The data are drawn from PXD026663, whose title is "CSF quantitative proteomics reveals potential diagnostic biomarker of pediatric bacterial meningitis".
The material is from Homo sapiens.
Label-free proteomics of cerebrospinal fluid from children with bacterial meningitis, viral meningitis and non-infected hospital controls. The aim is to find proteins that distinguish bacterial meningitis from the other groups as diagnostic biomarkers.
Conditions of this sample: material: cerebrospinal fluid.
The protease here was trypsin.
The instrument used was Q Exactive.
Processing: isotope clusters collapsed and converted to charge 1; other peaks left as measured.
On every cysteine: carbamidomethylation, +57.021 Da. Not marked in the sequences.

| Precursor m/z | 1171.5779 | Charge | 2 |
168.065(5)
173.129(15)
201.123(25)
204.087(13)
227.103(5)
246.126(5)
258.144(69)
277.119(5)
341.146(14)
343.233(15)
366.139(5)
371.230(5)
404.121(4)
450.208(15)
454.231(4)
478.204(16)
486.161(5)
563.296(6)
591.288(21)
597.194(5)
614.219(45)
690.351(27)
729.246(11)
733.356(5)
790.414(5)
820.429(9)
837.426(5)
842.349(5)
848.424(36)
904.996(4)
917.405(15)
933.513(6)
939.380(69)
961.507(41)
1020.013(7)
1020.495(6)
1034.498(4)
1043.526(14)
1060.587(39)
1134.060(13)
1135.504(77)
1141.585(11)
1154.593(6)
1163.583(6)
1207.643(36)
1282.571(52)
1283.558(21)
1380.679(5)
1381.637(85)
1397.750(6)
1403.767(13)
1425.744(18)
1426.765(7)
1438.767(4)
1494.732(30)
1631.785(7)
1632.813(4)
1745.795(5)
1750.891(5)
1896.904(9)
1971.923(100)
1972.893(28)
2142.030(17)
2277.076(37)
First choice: SLGLPENHIVFPVPIDQCIDG with a sodium ion in place of a proton (+21.982 Da); the site is not settled
Probability: 90%
Protein match: Neutrophil gelatinase-associated lipocalin (LCN2, P80188)
Location: 178-198
Measured neutral mass: 2341.141 Da
Fragment matches: 486.161 (y4) | 614.219 (y5) | 729.246 (y6) | 939.380 (y8) | 1135.504 (y10) | 1282.571 (y11) | 1381.637 (y12) | 1494.732 (y13) | 1631.785 (y14) | 1971.923 (y17) | 2142.030 (y19) | 201.123 (b2) | 258.144 (b3) | 371.230 (b4) | 848.424 (b8) | 961.507 (b9) | 1060.587 (b10) | 1207.643 (b11) | 1403.767 (b13) | 1134.060 (b20^2+) | 597.194 (y5-17) | 1034.498 (y18-17^2+) | 173.129 (a2) | 343.233 (a4) | 820.429 (a8) | 933.513 (a9) | 227.103 (int PE) | 341.146 (int PEN) | 404.121 (int DQC) | 454.231 (int LPEN) | 478.204 (int PENH) | 591.288 (int PENHI) | 690.351 (int PENHIV)